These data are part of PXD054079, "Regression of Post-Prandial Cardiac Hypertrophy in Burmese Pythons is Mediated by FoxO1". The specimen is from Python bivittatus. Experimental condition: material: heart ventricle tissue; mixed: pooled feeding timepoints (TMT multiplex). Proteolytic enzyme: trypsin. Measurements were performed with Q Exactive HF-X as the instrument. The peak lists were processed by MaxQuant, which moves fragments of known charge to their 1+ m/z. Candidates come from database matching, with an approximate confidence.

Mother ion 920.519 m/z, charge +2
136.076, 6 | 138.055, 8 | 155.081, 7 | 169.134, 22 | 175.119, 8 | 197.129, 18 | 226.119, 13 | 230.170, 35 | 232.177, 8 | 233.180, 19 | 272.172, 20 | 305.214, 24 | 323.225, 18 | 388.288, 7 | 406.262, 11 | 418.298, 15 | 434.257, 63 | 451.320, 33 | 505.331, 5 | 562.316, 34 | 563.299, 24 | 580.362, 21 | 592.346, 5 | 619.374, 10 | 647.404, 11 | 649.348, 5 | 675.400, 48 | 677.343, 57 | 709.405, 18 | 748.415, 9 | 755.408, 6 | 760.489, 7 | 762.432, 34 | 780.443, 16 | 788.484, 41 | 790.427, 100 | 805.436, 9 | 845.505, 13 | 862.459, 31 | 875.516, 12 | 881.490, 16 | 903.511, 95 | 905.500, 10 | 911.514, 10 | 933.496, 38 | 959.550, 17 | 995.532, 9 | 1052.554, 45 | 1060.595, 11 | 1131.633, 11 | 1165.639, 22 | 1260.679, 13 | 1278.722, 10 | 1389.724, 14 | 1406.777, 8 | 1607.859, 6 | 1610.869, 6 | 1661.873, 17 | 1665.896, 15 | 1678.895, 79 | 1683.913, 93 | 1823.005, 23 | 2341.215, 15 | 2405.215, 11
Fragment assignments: y(1) +K[+304.2071] = 451.320 | y(2) +E = 580.362 | y(3) +E = 709.405 | y(4) +A = 780.443 | y(5) +T = 881.490 | y(6) +N = 995.532 | y(7) +G = 1052.554 | y(8) +L = 1165.639 | y(9) +L = 1278.722 | y(10) +Q = 1406.777 | b(1) +[+304.2071]-E = 434.257 | b(2) +Q = 562.316 | b(3) +L = 675.400 | b(4) +L = 788.484 | b(5) +G = 845.505 | b(6) +N = 959.550 | b(7) +T = 1060.595 | b(8) +A = 1131.633 | b(9) +E = 1260.679 | b(10) +E = 1389.724 | y(4)-H2O = 762.432 | a(1) = 406.262 | a(3) = 647.404 | a(4) = 760.489 | p-H2O++ = 911.514 | cleaved tag = 305.214
Call: [+304.2071]-EQLLGNTAEEK[+304.2071]
Conf.: very strong, 99%
Chemical formula: C67[13C]14H136N16[15N]4O27
Calculated mass: 1839.0235 Da
Share of listed intensity explained: 39%
Bond coverage: 10 of 10
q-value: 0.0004
Protein: Eukaryotic translation elongation factor 1 epsilon-1 (EEF1E1, A0A9F2Q4D0)
Location: 65-75
Species: Python bivittatus
Precursor neutral mass: 1839.023 Da